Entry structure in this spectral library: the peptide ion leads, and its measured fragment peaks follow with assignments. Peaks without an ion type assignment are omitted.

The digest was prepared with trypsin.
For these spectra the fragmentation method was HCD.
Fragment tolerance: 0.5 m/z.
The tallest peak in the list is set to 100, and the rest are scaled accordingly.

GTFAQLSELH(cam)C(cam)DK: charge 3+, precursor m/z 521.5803
945.54	100 <y7>
616.33	80 <y4>
946.48	50 <y7 M+1>
729.44	47 <y5>
131.10	43 <a2>
1058.60	37 <y8>
288.20	36 <b3-H2O>
473.27	31 <y7++>
422.21	28 <y3>
159.08	27 <b2>
1059.60	26 <y8 M+1>
617.37	25 <y4 M+1>
858.49	24 <y6>
730.38	23 <y5 M+1>
859.48	12 <y6 M+1>
Confidence in the match: good